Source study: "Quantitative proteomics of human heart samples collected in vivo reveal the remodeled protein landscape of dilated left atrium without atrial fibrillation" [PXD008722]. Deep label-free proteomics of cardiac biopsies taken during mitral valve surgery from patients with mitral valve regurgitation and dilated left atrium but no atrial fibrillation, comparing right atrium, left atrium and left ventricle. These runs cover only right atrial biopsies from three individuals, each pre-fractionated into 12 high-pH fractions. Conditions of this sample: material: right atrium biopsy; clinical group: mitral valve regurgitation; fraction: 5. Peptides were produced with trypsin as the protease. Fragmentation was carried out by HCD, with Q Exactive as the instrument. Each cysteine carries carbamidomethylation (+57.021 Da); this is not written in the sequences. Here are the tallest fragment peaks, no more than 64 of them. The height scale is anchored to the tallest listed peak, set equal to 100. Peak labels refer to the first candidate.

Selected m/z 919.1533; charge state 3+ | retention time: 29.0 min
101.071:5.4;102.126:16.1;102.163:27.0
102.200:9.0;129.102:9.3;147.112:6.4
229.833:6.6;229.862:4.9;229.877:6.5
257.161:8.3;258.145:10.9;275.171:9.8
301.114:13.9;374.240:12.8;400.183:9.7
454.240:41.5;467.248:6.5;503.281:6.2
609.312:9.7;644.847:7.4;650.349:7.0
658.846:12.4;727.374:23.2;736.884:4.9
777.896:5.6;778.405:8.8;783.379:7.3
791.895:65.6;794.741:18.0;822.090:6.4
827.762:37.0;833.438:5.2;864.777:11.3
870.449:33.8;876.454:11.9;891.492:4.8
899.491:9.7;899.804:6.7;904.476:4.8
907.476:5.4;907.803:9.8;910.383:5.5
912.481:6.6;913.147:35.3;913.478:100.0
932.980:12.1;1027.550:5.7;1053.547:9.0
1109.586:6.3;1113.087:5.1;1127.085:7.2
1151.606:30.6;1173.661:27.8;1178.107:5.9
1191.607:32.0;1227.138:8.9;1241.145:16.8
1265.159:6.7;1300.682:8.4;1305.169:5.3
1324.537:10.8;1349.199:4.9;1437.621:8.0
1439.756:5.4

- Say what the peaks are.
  {"y1": 147.11, "y2": 275.17, "y3": 374.24, "y4": 503.28, "y5": 650.35, "y6": 778.41, "y7": 891.49, "y10": 1173.66, "y12": 1439.76, "y19²⁺": 1151.61, "b4": 454.24, "b8²⁺": 467.25, "b10²⁺": 609.31, "b11²⁺": 658.85, "b12²⁺": 727.37, "b13²⁺": 791.90, "b16²⁺": 932.98, "b18²⁺": 1053.55, "b19²⁺": 1127.09, "b20²⁺": 1191.61, "b21²⁺": 1241.15, "b22²⁺": 1305.17, "y1-H2O": 129.10, "y2-H2O": 257.16, "y2-NH3": 258.15, "b13-NH3²⁺": 783.38, "precursor-H2O³⁺": 913.15, "precursor-NH3³⁺": 913.48, "imm Q": 101.07}

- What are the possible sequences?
  RAPEPRPEFHVHEPGKLQFEVQK (confidence 99%)

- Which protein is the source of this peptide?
  Titin (TTN, Q8WZ42), residues 1941 to 1963.